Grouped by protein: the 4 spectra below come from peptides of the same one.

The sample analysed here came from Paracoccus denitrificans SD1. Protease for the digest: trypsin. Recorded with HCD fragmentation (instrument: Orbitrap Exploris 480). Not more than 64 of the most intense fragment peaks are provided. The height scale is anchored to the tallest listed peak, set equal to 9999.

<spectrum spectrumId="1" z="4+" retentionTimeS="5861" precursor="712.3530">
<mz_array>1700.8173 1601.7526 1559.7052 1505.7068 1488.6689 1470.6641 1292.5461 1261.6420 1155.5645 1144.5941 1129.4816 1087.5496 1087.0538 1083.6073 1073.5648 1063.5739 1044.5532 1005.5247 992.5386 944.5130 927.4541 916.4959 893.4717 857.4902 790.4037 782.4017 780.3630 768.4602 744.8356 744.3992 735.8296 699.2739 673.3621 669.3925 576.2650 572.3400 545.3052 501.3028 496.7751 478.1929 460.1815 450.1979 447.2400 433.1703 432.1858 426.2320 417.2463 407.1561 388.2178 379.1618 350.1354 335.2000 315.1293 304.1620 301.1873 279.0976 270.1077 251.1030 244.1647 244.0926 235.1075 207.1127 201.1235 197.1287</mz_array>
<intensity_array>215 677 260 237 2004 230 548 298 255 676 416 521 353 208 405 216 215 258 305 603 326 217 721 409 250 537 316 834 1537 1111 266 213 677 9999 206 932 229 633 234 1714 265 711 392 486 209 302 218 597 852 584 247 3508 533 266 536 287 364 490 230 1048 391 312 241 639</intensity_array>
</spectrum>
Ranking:
1. GADYAPVYTDTLHLDMSDIVPAISGPK (secure)
Matched peaks: 197.1287: PV internal, 201.1235: IS internal, 207.1127: YA-CO internal, 235.1075: YA internal, 244.0926: b3, 244.1647: y2, 251.1030: DY-CO internal, 279.0976: DY internal, 301.1873: y3, 335.2000: y7²⁺, 350.1354: ADY internal, 379.1618: a4, 388.2178: y4, 407.1561: b4, 426.2320: PAISG internal, 450.1979: a5, 460.1815: b5-H2O, 478.1929: b5, 501.3028: y5, 572.3400: y6, 576.2650: PVYTD internal, 669.3925: y7, 768.4602: y8, 790.4037: y15²⁺, 1083.6073: y11, 1087.0538: y20²⁺, 1087.5496: y20²⁺ 13C

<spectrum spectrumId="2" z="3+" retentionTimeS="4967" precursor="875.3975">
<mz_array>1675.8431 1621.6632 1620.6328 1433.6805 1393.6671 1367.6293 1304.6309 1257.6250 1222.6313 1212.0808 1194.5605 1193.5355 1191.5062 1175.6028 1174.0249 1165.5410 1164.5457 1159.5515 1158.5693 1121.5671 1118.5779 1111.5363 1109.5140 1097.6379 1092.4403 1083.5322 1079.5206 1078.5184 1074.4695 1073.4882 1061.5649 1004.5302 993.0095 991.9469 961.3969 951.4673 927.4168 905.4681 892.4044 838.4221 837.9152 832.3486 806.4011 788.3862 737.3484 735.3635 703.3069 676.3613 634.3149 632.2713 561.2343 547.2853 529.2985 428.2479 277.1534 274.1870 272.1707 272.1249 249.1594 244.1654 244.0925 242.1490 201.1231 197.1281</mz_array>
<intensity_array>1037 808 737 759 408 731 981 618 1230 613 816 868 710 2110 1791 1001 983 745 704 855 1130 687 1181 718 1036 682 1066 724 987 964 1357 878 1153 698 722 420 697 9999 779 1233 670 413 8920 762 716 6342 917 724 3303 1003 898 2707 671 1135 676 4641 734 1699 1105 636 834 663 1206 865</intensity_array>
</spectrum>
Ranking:
1. GVDMSAAAEEMVEEGGGVVATSGTDVR (secure)
Matched peaks: 244.0925: EGG internal, 272.1249: b3, 274.1870: y2, 547.2853: y5, 561.2343: b6, 632.2713: b7, 634.3149: y6, 703.3069: b8, 735.3635: y7, 788.3862: y8-H2O, 806.4011: y8, 832.3486: b9, 905.4681: y9, 961.3969: b10, 1004.5302: y10, 1061.5649: y11, 1092.4403: b11, 1118.5779: y12, 1158.5693: y13-NH3, 1175.6028: y13, 1191.5062: b12, 1304.6309: y14, 1433.6805: y15, 1620.6328: b17

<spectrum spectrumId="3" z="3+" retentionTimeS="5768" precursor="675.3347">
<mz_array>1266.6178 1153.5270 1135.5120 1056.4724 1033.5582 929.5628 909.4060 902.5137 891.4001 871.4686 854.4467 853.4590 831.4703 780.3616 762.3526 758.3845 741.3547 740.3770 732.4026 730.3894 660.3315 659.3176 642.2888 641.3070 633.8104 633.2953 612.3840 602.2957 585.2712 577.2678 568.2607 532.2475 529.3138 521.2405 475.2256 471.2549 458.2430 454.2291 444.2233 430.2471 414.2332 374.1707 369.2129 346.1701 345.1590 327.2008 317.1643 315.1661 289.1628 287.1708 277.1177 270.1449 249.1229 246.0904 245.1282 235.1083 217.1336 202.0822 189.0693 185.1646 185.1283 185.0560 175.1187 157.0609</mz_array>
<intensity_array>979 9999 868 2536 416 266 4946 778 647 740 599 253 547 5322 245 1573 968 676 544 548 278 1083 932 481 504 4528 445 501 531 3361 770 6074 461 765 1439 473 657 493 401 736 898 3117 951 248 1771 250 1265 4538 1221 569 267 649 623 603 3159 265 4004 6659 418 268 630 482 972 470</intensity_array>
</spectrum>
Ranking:
1. SNLVGMGVIPFEFTGGENR (secure)
Matched peaks: 175.1187: y1, 185.0560: b2-NH3, 189.0693: GM internal, 202.0822: b2, 217.1336: PF-CO internal, 245.1282: PF internal, 246.0904: GMG internal, 249.1229: FT internal, 277.1177: FE internal, 287.1708: a3, 289.1628: y2, 315.1661: b3, 327.2008: NLV internal, 345.1590: VGMG internal, 374.1707: PFE internal, 414.2332: b4, 454.2291: b5-NH3, 471.2549: b5, 475.2256: y4, 521.2405: PFEF internal, 532.2475: y5, 568.2607: y10-H2O²⁺, 577.2678: y10²⁺, 585.2712: b6-NH3, 602.2957: b6, 633.2953: y6, 633.8104: y11²⁺, 641.3070: b7-H2O, 642.2888: b7-NH3, 659.3176: b7, 730.3894: a8, 740.3770: b8-H2O, 741.3547: b8-NH3, 758.3845: b8, 762.3526: y7-H2O, 780.3616: y7, 853.4590: b9-H2O, 854.4467: b9-NH3, 871.4686: b9, 891.4001: y8-H2O, 909.4060: y8, 1056.4724: y9, 1135.5120: y10-H2O, 1153.5270: y10, 1266.6178: y11

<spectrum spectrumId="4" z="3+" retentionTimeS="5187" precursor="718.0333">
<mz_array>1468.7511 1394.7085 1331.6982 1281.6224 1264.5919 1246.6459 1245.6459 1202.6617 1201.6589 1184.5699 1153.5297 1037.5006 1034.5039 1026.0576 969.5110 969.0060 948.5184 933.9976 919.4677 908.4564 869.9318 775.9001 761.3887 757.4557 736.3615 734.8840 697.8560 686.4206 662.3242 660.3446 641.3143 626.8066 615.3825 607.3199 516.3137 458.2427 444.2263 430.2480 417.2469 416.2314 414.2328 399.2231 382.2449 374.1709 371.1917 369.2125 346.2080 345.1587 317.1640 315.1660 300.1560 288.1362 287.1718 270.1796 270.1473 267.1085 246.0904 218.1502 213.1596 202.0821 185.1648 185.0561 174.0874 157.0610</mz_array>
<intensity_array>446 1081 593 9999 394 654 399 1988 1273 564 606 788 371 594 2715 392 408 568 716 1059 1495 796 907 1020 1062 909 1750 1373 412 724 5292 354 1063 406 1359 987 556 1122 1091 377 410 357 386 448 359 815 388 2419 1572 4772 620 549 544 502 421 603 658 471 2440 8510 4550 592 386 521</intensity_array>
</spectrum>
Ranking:
1. SNLVGMGVIPFEFTGGENRK (secure)
Matched peaks: 174.0874: a2, 185.0561: b2-NH3, 202.0821: b2, 246.0904: GMG internal, 270.1796: LVG internal, 287.1718: a3, 288.1362: VGM internal, 315.1660: b3, 345.1587: VGMG internal, 374.1709: PFE internal, 414.2328: b4, 641.3143: y11²⁺, 660.3446: y6, 697.8560: y12²⁺, 761.3887: y7, 775.9001: y14²⁺, 869.9318: y16²⁺, 908.4564: y8, 919.4677: y17²⁺, 1037.5006: y9, 1184.5699: y10, 1264.5919: y11-NH3, 1281.6224: y11, 1394.7085: y12
Likely interfering peptide: VLADLAVHEPEAFAAVVAQAK/3 at m/z 717.06, with 213.1596: b2, 218.1502: y2, 346.2080: y3, 399.2231: b4, 417.2469: y4, 516.3137: y5, 615.3825: y6, 686.4206: y7, 757.4557: y8, 948.5184: b9, 1201.6589: y12, 1245.6459: b12

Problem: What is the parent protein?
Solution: Aconitate hydratase (Pden_4301, A1BA21).

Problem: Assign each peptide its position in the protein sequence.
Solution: GADYAPVYTDTLHLDMSDIVPAISGPK (359-385), GVDMSAAAEEMVEEGGGVVATSGTDVR (409-435), SNLVGMGVIPFEFTGGENR (830-848), SNLVGMGVIPFEFTGGENRK (830-849).

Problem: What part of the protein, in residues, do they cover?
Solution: 8%, that is 74 of 919 residues.